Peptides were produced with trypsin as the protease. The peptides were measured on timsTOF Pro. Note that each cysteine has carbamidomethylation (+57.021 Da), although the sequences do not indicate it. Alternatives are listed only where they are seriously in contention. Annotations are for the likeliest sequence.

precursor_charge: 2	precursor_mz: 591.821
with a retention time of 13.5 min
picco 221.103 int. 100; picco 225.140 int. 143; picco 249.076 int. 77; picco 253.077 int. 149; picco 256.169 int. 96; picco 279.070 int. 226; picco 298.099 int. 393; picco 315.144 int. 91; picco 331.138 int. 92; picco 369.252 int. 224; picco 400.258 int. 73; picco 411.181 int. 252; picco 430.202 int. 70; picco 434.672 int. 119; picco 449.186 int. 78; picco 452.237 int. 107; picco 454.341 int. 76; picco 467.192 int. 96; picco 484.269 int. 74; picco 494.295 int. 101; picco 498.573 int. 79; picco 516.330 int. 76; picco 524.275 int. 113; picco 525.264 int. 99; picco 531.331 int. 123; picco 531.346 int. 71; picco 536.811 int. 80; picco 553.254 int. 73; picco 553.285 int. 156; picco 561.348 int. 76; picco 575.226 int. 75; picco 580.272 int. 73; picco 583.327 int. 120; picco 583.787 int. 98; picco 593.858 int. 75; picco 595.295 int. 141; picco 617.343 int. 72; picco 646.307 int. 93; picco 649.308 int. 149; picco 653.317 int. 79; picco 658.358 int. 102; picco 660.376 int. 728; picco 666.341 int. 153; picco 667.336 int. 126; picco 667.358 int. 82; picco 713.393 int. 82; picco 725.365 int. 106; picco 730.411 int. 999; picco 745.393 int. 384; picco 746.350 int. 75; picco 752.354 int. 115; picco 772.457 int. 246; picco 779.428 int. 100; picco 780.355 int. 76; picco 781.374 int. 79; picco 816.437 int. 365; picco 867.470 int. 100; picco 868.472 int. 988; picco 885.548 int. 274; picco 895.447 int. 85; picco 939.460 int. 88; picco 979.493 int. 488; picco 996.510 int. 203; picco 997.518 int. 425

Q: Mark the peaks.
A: 772.457 (y7) | 885.548 (y8) | 298.099 (b2) | 411.181 (b3) | 524.275 (b4) | 595.295 (b5) | 666.341 (b6) | 779.428 (b7)

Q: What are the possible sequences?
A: CHILAAIQEK (confidence 0.99)

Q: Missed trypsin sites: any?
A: No missed sites.